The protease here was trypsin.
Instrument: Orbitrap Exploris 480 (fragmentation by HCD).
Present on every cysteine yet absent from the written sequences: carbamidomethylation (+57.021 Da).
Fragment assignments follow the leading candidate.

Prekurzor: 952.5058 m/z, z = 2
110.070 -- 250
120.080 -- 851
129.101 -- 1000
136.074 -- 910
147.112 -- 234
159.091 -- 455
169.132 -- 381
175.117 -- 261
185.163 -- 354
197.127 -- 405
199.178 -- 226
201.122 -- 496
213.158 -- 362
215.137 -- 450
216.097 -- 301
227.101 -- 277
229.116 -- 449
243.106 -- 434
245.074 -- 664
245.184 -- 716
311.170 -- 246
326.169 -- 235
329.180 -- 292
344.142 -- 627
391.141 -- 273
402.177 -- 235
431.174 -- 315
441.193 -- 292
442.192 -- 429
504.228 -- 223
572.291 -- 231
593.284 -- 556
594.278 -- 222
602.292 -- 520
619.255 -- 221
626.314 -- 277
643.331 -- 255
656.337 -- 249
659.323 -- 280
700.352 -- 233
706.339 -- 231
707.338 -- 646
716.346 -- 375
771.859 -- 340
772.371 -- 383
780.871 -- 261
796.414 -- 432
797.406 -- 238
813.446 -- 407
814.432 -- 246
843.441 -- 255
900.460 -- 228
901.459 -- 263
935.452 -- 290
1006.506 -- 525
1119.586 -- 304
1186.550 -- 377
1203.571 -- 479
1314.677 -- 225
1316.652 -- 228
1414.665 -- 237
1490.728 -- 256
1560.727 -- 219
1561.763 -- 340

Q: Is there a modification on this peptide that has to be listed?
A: No, none.

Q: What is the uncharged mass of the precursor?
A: In daltons, 1902.997, from (m/z − 1.00728) × 2.

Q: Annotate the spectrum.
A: 245.184 (y2+ +IL) | 216.097 (b2+ +QS) | 329.180 (b3+ +L) | 572.291 (b5+ +KD) | 643.331 (b6+ +A) | 700.352 (b7+ +G) | 813.446 (b8+ +L) | 900.460 (b9+ +S) | 1203.571 (b12+ +TSD) | 602.292 (b12++) | 1316.652 (b13+ +I) | 716.346 (b14++ +D) | 1560.727 (b15+ +E) | 780.871 (b15++) | 1314.677 (y13-H2O+) | 311.170 (b3-H2O+) | 626.314 (b6-NH3+) | 796.414 (b8-NH3+) | 1186.550 (b12-NH3+) | 593.284 (b12-H2O++) | 1414.665 (b14-NH3+) | 707.338 (b14-H2O++) | 771.859 (b15-H2O++) | 344.142 (DID internal) | 391.141 (STSD internal) | 431.174 (SDID internal)

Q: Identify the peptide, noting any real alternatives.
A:
1) QSLKDAGLSTSDIDEVIL (confidence 90%)

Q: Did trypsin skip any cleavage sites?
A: The peptide has 1, after K4.

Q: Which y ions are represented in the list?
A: y2.

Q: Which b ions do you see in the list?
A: b2, b3, b5, b6, b7, b8, b9, b12, b13, b14 and b15.

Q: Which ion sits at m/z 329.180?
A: At m/z 329.180 the ion is b3+, which denotes the first 3 residues (QSL), charge 1+.